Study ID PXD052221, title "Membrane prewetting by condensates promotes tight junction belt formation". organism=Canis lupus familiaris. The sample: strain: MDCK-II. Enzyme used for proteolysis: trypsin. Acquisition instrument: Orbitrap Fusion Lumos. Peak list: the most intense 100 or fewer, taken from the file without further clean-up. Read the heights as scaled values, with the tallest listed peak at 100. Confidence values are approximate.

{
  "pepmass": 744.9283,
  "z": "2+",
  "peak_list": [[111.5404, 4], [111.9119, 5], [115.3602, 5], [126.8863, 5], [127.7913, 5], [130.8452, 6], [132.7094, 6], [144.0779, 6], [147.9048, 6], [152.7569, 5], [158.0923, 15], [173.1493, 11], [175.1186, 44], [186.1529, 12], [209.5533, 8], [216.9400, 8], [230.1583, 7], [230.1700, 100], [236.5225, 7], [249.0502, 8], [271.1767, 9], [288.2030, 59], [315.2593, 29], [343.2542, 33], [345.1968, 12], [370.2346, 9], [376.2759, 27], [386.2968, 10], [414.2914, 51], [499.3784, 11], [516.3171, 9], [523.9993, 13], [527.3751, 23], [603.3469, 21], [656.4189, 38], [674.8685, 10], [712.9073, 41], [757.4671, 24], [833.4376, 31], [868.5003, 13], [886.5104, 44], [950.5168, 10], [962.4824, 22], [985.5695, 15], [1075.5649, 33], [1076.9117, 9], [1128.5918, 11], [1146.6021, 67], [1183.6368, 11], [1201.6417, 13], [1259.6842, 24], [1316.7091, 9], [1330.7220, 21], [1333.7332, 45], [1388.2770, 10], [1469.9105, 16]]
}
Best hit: [TMT6plex]-LALETEVSELR - high
Elemental formula: C62[13C]4H114N15[15N]O22
Precursor error: +1.5 ppm
Bond coverage: 9 of 10
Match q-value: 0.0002
From protein: Myosin heavy chain 14 (MYH14, A0A8C0SH75)
Residues: 1314-1324
Protein's organism: Canis lupus
Neutral mass: 1487.842 Da
Identified fragments: 158.0923 -> y1-NH3; 175.1186 -> y1; 230.1700 -> cleaved tag; 271.1767 -> y2-NH3; 288.2030 -> y2; 315.2593 -> a1; 343.2542 -> b1; 386.2968 -> a2; 414.2914 -> b2; 499.3784 -> a3; 527.3751 -> b3; 603.3469 -> y5; 656.4189 -> b4; 757.4671 -> b5; 833.4376 -> y7; 868.5003 -> b6-H2O; 886.5104 -> b6; 962.4824 -> y8; 985.5695 -> b7; 1075.5649 -> y9; 1128.5918 -> y10-H2O; 1146.6021 -> y10; 1183.6368 -> b9-H2O